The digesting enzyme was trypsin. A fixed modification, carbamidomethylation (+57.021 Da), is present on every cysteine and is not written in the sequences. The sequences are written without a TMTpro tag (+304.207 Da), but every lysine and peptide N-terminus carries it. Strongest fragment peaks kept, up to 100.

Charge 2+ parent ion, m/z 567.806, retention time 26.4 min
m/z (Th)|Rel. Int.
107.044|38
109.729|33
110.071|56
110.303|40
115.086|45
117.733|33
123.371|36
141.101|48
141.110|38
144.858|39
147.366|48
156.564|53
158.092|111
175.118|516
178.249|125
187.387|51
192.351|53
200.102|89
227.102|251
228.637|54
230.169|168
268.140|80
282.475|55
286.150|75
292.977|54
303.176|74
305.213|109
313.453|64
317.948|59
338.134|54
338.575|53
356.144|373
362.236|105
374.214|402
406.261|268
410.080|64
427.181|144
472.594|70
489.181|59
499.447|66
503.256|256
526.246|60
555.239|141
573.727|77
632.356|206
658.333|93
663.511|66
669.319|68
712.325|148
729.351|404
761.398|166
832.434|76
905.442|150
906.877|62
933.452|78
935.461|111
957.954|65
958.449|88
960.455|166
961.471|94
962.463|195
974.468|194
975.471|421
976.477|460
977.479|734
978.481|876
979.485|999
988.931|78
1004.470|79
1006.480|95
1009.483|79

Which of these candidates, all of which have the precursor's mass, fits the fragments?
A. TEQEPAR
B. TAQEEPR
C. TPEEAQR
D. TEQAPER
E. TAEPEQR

Best fit: C

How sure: 98%
Assigned peaks:
y1-17: 158.092
y1: 175.118
y2-17: 286.150
y2: 303.176
cleaved tag: 305.213
internal-PEE-18: 338.134
internal-PEE: 356.144
y3: 374.214
b1: 406.261
internal-PEEA: 427.181
y4: 503.256
internal-PEEAQ: 555.239
b3: 632.356
y6-17: 712.325
y6: 729.351
b4: 761.398
b5: 832.434